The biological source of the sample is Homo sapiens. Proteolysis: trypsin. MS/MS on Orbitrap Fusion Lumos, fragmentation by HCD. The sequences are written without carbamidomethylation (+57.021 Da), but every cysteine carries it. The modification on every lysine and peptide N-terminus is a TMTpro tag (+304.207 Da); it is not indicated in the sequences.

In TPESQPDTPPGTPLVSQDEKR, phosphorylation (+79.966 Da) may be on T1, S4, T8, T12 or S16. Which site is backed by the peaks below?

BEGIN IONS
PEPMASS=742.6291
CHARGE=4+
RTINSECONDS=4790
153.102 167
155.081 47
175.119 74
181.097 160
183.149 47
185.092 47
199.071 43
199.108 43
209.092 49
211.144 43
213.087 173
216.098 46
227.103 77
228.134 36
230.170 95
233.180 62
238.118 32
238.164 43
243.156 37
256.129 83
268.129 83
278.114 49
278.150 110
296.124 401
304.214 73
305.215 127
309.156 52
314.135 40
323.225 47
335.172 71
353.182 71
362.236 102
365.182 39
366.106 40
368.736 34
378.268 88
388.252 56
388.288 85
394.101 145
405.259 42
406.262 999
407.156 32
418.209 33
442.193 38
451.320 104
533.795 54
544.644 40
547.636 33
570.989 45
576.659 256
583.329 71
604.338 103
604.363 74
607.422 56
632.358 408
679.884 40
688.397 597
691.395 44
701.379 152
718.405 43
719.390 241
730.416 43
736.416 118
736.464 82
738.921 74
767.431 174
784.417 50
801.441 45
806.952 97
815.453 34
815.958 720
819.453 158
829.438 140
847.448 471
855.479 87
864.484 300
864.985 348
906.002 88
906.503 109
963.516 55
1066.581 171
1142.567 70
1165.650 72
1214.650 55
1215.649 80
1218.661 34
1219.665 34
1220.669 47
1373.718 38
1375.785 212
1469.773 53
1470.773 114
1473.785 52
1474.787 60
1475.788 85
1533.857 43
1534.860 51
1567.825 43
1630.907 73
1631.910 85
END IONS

ion(s): b(4) at 719.390 and b(5) at 847.448 | fits: T8 | does not fit: S4. The assignment to T8 agrees with y(13)+++ at 576.659, y(12)++ at 815.958 and y(13)++ at 864.484, while the assignment to T12 does not. Fits T8, not T1: b(1) at 406.262, b(3) at 632.358 and b(5) at 847.448. It sits on T8: TPESQPDT[Phospho]PPGTPLVSQDEKR.

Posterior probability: 0.99
Peak identities:
y(1) +R	175.119
y(2) +K	607.422
y(2)++	304.214
y(3) +E	736.464
y(3)++	368.736
y(6) +SQD	1066.581
y(6)++	533.795
y(7) +V	1165.650
y(7)++	583.329
y(9) +PL	1375.785
y(9)++	688.397
y(10)++ +T	738.921
y(11) +G	1533.857
y(11)++	767.431
y(12) +P	1630.907
y(12)++	815.958
y(13)++ +P	864.484
y(13)+++	576.659
b(1) +T	406.262
b(3) +PE	632.358
b(4) +S	719.390
b(5) +Q	847.448
y(9)-NH3++	679.884
y(12)-H2O++	806.952
y(13)-H2O++	855.479
y(14)-H3PO4++	906.002
y(15)-H3PO4++	963.516
b(4)-H2O	701.379
b(5)-H2O	829.438
b(8)-H3PO4	1142.567
a(1)	378.268
a(3)	604.363
a(4)	691.395
a(5)	819.453
int PG	155.081
int TP-H2O	181.097
int PL-CO	183.149
int PD-CO	185.092
int TP	199.108
int PE-H2O	209.092
int PL	211.144
int PD	213.087
int SQ	216.098
int PE	227.103
int PGT-H2O	238.118
int PGT	256.129
int PES-H2O	296.124
int PES	314.135
int PPGT	353.182
int PDT[Phospho]	394.101
int PESQ	442.193
tag ion	305.215
y(13)++ isotope	864.985
y(14)-H3PO4++ isotope	906.503
y(11) isotope	1534.860
y(12) isotope	1631.910